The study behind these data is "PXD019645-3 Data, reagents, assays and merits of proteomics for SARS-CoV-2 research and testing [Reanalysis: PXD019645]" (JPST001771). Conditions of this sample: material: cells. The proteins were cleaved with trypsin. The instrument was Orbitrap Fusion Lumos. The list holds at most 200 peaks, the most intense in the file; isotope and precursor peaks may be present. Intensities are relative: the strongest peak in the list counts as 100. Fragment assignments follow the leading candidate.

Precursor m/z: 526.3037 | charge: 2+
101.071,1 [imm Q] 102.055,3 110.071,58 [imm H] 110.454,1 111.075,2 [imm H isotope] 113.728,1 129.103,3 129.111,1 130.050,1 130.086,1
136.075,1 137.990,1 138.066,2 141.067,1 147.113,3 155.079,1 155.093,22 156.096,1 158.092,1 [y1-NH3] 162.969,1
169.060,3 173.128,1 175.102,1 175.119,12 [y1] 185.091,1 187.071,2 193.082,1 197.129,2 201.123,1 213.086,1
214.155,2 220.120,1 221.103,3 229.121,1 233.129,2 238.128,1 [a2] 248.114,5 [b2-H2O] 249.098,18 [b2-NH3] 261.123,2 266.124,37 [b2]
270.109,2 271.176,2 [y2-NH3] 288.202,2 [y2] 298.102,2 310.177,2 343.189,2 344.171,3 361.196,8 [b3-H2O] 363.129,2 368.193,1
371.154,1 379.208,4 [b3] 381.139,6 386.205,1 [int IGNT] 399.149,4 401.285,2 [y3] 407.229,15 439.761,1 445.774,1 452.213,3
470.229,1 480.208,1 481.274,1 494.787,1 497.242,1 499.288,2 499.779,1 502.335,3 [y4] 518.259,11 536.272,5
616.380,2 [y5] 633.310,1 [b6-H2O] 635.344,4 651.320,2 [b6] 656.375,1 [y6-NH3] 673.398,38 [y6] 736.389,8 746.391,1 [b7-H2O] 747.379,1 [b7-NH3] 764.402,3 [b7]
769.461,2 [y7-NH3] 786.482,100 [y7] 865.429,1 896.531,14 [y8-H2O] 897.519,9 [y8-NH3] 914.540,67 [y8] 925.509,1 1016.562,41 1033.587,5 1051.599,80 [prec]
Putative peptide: HQIGNTLIR, near certain, 99%
PTMs: none; Chemical formula: C45H78N16O13; Precursor error: -0.6 ppm; Explained intensity: 71%; Bond coverage: 8 of 8; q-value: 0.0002; Residues whose order the peaks leave open: none